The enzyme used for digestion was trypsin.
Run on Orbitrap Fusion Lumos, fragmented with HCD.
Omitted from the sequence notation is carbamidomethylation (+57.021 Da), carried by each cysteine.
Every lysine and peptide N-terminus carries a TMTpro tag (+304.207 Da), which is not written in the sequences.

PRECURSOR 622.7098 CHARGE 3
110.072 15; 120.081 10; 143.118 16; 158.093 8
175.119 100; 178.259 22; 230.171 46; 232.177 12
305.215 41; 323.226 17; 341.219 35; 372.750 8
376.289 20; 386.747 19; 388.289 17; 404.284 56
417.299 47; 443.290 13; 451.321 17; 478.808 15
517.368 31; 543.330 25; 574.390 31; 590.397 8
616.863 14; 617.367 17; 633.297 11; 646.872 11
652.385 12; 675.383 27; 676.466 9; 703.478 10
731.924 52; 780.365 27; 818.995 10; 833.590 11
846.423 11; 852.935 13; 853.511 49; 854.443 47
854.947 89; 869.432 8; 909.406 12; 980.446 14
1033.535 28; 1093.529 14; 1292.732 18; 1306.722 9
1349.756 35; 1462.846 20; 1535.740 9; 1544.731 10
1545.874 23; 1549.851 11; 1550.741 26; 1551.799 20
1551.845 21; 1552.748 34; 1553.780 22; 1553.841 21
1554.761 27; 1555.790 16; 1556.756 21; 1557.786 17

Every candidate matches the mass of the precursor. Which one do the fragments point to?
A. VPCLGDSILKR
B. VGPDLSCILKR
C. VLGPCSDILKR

C, i.e. VLGPCSDILKR. Matched b and y ions stand at 7 for A, 7 for B and 13 for C.

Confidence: 99%
Fragment annotation: 158.093 [y1-NH3]; 175.119 [y1]; 305.215 [intact tag]; 376.289 [a1]; 404.284 [b1]; 417.299 [y4 2+]; 517.368 [b2]; 574.390 [b3]; 590.397 [y2-NH3]; 646.872 [y8 2+]; 675.383 [y9 2+]; 703.478 [y3-NH3]; 731.924 [y10 2+]; 833.590 [y4]; 1033.535 [b7]; 1292.732 [y8]; 1349.756 [y9]; 1462.846 [y10]